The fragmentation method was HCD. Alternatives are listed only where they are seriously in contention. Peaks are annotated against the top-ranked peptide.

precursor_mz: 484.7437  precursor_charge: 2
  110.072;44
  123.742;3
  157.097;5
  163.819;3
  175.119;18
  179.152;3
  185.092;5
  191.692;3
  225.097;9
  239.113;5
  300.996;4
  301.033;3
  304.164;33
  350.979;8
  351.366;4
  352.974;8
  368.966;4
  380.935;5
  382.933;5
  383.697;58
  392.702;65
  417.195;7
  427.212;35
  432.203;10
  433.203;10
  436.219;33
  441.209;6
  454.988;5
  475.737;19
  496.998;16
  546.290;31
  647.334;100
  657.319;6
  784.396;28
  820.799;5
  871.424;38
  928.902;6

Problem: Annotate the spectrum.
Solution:
Imm-H: 110.072
a2: 157.097
y1: 175.119
b2: 185.092
int(SH): 225.097
int(HT): 239.113
y2: 304.164
y6-H2O++: 383.697
y6++: 392.702
y7-H2O++: 427.212
y3: 433.203
y7++: 436.219
parent-H2O++: 475.737
y4: 546.290
y5: 647.334
y6: 784.396
y7: 871.424

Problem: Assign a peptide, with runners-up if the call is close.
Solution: PSHTLEER
ID confidence: secure

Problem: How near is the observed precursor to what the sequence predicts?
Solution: m/z calculated: 484.7434. Resulting error: +0.6 ppm.

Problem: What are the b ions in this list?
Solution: b2.

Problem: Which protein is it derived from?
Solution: SPARC-related modular calcium-binding protein 1 (SMOC1, Q9H4F8), residues 355 to 362; it is shared, with other genes numbering 1.